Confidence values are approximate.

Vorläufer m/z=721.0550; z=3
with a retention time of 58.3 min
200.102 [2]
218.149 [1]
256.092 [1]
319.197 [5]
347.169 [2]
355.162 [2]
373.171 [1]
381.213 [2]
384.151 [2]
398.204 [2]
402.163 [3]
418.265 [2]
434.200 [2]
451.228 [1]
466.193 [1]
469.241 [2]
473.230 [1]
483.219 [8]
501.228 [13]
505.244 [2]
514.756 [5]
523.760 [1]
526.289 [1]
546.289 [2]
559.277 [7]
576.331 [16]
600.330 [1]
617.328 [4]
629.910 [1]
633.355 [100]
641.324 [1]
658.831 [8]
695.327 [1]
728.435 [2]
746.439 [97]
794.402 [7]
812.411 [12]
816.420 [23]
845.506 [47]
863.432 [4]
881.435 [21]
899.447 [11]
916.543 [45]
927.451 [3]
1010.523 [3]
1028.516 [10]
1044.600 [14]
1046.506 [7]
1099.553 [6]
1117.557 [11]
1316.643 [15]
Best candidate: VDGTQPTISFAQAVLGGTVTAK
Confidence in the match: near certain, 99%
Monoisotopic mass: 2160.1426 Da
Measured neutral mass: 2160.143 Da
Order not shown by the fragments: V1-T4, P6-I8, G17-T18, A21-K22
Peak identities: 218.149 is y2 | 319.197 is y3 | 418.265 is y4 | 576.331 is y6 | 633.355 is y7 | 746.439 is y8 | 845.506 is y9 | 916.543 is y10 | 1044.600 is y11 | 373.171 is b4 | 501.228 is b5 | 812.411 is b8 | 899.447 is b9 | 1046.506 is b10 | 1117.557 is b11 | 1316.643 is b13 | 355.162 is b4-H2O | 483.219 is b5-H2O | 794.402 is b8-H2O | 881.435 is b9-H2O | 473.230 is a5 | 200.102 is internal-AQ | 347.169 is internal-FAQ | 402.163 is internal-DGTQ | 434.200 is internal-SFAQ | 546.289 is internal-PTISF | 617.328 is internal-PTISFA

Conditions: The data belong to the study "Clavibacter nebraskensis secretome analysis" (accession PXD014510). Source species: Clavibacter nebraskensis NCPPB 2581. Recorded for this sample: material: bacterial secretome; strain: DOAB232 (weakly aggressive); medium: tomato xylem sap (non-host). The digestion used trypsin. Mass spectrometer: Q Exactive.